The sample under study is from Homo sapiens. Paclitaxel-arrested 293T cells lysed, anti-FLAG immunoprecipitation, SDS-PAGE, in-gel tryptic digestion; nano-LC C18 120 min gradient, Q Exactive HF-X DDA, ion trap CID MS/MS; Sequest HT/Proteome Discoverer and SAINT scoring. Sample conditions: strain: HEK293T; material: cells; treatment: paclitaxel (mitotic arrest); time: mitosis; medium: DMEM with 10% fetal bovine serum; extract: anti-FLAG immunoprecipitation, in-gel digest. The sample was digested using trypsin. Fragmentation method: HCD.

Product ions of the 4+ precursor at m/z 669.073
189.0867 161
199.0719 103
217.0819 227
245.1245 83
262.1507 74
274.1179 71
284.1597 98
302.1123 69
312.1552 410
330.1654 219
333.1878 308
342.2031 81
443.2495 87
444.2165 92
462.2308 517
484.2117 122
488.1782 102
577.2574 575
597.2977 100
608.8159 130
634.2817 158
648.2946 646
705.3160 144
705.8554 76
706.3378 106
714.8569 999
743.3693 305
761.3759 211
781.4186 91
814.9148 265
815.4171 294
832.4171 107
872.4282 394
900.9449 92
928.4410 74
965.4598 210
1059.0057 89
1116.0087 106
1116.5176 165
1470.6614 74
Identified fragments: 262.1507 is y2 +SR; 333.1878 is y3 +A; 462.2308 is y4 +E; 577.2574 is y5 +D; 648.2946 is y6 +A; 761.3759 is y7 +L; 832.4171 is y8 +A; 608.8159 is y11++ +RDL; 714.8569 is y13++ +PD; 814.9148 is y15++ +SL; 872.4282 is y16++ +D; 965.4598 is y17++ +E[+57.0215]; 1116.0087 is y19++ +DW; 217.0819 is b2 +DT; 330.1654 is b3 +I; 443.2495 is b4 +L; 245.1245 is y2-NH3; 444.2165 is y4-H2O; 743.3693 is y7-H2O; 705.8554 is y13-H2O++; 706.3378 is y13-NH3++; 199.0719 is b2-H2O; 312.1552 is b3-H2O; 189.0867 is a2; 274.1179 is int DW-CO; 302.1123 is int DW; 342.2031 is int ILD; 484.2117 is int PDRD; 488.1782 is int DWE[+57.0215]; 597.2977 is int PDRDL; 815.4171 is y15++ isotope; 1116.5176 is y19++ isotope
Putative peptide: DTILDWE[+57.0215]DSLPDRDLALADEASR (low); alternatively DTILDWED[+57.0215]SLPDRDLALADEASR (very low); alternatively DTILD[+57.0215]WEDSLPDRDLALADEASR (very low)
The doubt is over which residue is modified.